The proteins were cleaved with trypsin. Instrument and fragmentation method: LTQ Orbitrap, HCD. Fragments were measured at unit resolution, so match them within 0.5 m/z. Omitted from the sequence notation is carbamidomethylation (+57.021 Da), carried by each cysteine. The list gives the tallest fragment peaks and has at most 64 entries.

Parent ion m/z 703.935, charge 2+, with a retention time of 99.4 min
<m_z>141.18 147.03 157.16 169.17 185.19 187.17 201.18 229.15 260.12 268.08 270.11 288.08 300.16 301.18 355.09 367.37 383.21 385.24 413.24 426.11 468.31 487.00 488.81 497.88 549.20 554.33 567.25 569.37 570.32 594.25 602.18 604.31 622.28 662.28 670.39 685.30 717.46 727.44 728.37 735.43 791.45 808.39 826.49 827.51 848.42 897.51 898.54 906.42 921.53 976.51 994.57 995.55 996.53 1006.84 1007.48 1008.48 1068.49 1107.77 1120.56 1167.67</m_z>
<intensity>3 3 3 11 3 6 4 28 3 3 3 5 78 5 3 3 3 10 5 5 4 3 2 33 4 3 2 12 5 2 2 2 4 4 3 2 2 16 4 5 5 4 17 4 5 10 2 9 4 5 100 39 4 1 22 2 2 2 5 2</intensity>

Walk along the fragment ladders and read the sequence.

The precursor sits at m/z 703.935 with charge 2+, so the neutral mass is 1405.855 Da.

y series, read from the C-terminus, starting from water plus a proton (19.018):
y1 147.03: +128.01 = K/Q
y2 260.12: +113.09 = L/I
y? 569.37: +309.25 = a gap of unknown composition
y? 670.39: +101.02 = T
y? 727.44: +57.05 = G
y? 826.49: +99.05 = V
y? 897.51: +71.02 = A
y? 994.57: +97.06 = P
Intact peptide (MH+) less the final y ion: 412.29 = a gap of unknown composition

With a proton (1.007) as the starting point, the b ladder from the N-terminus reads:
b2 229.15: +228.14 = a mass that would fit D + L/I, or E + V, or M + P, or N + N
b3 300.16: +71.01 = A
b4 413.24: +113.08 = L/I

Putting the steps together: [gap 228.14]ALPAVGT[gap 309.25]L(K/Q). This is not a full sequence. Read L as L or I.

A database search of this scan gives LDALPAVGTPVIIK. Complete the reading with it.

228.14: LD, 228.111 by calculation
309.25: PVI, 309.205 by calculation
Peptide mass: 1405.854 Da (calculated).

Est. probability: 0.99
Peak labels: 994.57 is y10+, 300.16 is b3+, 995.55 is y10+ isotope, 497.88 is y10++, 229.15 is b2+, 826.49 is y8+, 727.44 is y7+, 569.37 is y5+, 385.24 is a4+, 897.51 is y9+, 570.32 is y5+ isotope, 976.51 is y10-H2O+, 413.24 is b4+, 728.37 is y7+ isotope, 827.51 is y8+ isotope, 662.28 is b7-H2O+, 201.18 is a2+, 260.12 is y2+, 147.03 is y1+, 670.39 is y6+, 554.33 is y11++, 898.54 is y9+ isotope